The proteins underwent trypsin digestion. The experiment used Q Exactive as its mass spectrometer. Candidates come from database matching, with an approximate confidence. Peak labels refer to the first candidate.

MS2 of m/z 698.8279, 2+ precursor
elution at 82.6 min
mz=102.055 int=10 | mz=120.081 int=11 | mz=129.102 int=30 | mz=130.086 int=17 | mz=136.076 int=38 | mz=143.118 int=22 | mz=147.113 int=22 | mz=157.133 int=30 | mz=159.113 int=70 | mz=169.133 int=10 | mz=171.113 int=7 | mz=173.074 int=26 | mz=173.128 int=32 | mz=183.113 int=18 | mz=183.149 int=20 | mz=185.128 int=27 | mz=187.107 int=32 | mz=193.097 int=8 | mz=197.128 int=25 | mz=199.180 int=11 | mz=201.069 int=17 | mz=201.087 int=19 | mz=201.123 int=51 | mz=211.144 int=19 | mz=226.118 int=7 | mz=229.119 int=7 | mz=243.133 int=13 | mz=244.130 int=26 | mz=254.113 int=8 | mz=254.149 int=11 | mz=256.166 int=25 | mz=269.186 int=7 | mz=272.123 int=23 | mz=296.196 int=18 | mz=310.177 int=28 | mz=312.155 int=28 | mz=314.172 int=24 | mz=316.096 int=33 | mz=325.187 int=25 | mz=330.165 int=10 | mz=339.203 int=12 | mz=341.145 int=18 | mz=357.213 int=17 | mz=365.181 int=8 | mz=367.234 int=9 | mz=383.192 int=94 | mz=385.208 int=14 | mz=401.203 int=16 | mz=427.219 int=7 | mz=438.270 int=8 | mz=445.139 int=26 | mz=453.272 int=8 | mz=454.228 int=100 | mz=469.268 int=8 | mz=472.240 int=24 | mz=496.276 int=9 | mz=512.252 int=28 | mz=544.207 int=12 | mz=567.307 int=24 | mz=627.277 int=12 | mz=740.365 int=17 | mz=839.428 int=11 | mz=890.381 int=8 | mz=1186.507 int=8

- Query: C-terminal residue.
  Lysine [K].

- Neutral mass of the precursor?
  It comes to 1395.641 Da, via (m/z − 1.00728) × 2.

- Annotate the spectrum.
  147.113,y1 +K
310.177,y2 +Y
512.252,y4 +AM
627.277,y5 +D
740.365,y6 +I
839.428,y7 +V
1186.507,y10 +CDE
211.144,b2 +IP
129.102,y1-H2O
130.086,y1-NH3
183.149,a2
102.055,immonium E
136.076,immonium Y

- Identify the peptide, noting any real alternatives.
  IPCDEVIDAMYK (near certain, 99%)

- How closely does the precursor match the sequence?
  The mass error is -0.1 ppm, as the calculated m/z is 698.8280.

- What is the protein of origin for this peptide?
  L-serine dehydratase (sdaAA, A0A0B6AWW2), residues 245 to 256.

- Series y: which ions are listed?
  y1, y2, y4, y5, y6, y7 and y10.

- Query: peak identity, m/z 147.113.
  The peak at m/z 147.113 comes from y1, that is, the last residue (K), charge 1+.